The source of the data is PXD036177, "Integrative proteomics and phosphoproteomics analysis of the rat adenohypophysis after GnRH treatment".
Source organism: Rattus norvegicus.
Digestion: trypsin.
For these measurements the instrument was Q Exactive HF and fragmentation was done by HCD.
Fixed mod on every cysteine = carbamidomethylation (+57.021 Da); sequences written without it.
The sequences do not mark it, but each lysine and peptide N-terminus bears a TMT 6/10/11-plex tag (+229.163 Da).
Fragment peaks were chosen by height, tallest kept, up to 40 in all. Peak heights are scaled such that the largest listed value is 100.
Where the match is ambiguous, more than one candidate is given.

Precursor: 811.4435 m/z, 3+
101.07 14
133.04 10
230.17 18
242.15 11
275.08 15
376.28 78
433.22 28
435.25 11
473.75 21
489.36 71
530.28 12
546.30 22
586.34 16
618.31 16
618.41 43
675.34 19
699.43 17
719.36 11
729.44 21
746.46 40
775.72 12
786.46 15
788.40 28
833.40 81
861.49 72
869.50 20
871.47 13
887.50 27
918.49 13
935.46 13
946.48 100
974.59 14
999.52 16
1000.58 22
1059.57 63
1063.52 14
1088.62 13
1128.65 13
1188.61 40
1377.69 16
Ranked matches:
1) IENISTLQQLQM(ox)LELGSNR [99%]
Mass error: +5.9 ppm
Share of listed intensity explained: 25%
Bond coverage: 11 of 18
Observed mass: 2431.309 Da
Order taken from the database: I1-N3, Q9-L10, M12-L13, G16-R19
Annotation:
101.07  immonium Q
230.17  whole tag
433.22  y4
546.30  y5
586.34  b3
675.34  y6
699.43  b4
786.46  b5
869.50  b6-H2O
887.50  b6
935.46  y8
999.52  y9-CH4SO
1000.58  b7
1063.52  y9
1128.65  b8